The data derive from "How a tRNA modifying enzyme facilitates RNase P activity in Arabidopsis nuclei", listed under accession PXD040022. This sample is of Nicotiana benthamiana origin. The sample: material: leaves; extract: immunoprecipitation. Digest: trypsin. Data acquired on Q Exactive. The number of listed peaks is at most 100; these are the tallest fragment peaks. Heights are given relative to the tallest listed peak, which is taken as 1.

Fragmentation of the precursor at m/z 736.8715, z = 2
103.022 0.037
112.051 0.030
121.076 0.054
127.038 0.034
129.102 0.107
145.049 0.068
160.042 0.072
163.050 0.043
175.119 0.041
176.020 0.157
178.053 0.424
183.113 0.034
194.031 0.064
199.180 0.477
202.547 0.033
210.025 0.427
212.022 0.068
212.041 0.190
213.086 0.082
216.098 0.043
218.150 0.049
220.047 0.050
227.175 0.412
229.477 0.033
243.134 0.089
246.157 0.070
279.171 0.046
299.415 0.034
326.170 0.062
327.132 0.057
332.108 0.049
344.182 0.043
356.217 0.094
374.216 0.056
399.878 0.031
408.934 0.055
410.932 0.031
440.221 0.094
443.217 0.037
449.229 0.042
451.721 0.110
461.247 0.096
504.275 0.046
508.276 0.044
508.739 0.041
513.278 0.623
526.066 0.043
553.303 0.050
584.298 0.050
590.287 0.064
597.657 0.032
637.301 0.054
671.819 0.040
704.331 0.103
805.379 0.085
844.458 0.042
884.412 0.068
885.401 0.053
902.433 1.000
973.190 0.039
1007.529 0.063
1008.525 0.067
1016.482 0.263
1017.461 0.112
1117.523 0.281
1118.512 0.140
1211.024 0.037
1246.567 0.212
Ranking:
1) LLETNPTNESQAR | 99%
Modified residues: none | Formula: C60H101N19O24 | Mass error: +1.2 ppm | Explained intensity: 49% | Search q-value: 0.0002 | Neutral mass: 1471.728 Da
What each peak is: y1 at 175.119, a2 at 199.180, internal TN at 216.098, b2 at 227.175, internal LE at 243.134, y2 at 246.157, internal LET-H2O at 326.170, internal LET at 344.182, b3 at 356.217, y3 at 374.216, y8++ at 451.721, y4 at 461.247, y9++ at 508.739, b5-H2O at 553.303, y5 at 590.287, y12-NH3++ at 671.819, y6 at 704.331, y7 at 805.379, y8-NH3 at 885.401, y8 at 902.433, y9 at 1016.482, y10 at 1117.523, y11 at 1246.567